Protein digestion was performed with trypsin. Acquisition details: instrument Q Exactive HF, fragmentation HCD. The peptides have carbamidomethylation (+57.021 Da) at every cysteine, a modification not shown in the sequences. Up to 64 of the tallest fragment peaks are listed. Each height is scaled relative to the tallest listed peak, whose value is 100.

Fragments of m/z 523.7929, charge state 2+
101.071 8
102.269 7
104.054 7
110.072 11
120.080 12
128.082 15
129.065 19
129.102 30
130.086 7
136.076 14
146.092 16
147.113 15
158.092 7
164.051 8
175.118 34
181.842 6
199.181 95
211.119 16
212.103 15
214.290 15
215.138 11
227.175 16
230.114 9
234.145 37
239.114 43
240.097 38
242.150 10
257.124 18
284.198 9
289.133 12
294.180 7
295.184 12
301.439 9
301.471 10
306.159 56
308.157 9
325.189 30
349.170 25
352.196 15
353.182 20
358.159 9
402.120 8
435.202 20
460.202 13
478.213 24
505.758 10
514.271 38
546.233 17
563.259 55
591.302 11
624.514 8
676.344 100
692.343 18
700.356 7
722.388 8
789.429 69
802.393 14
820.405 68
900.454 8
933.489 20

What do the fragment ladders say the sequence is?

With m/z 523.7929 and charge 2+, the precursor has a neutral mass of 1045.571 Da.

Take water plus a proton (19.018) as the start and read the y series from the C-terminus:
y1 147.113: +128.095 = K
y2 234.145: +87.032 = S
y3 349.170: +115.025 = tentatively D
y4 478.213: +129.043 = E
y5 591.302: +113.089 = L/I
y6 692.343: +101.041 = T
y(n) 820.405: +128.062 = a gap that may be Q, or A + G (this step gives no order)
y(n) 933.489: +113.084 = L/I
Step from the final y ion to the whole peptide (MH+): 113.09 = L/I

b series, reading in from the N-terminus, initial value a proton (1.007):
b2 227.175: +226.168 = tentatively L/I + L/I
b3 284.198: +57.023 = G
b(n) 900.454: +616.256 = a gap, left open
Subtract the last b ion from the whole peptide (MH+, less water): 128.11 = K

b 284.198 plus y 692.343 differs from the neutral mass plus two protons by 71.04 = A

Putting the steps together: LLGATLE<gap 115.025>SK. This is not a full sequence. I and L are not distinguished.

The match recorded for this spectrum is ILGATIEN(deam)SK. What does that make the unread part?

115.025: N(deam), 115.027 by calculation
Its calculated mass is 1045.566 Da, and the precursor gives 1045.571.

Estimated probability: 0.99
Matched peaks: y(1) (147.113); y(2) (234.145); y(3) (349.170); y(4) (478.213); y(5) (591.302); y(6) (692.343); y(8) (820.405); y(9) (933.489); b(2) (227.175); b(3) (284.198); b(9) (900.454); y(1)-18 (129.102); y(1)-17 (130.086); y(4)-18 (460.202); y(8)-18 (802.393); a(2) (199.181); int. GAT-18 (212.103); int. GAT (230.114); int. LGA (242.150); int. IEN(deam) (358.159)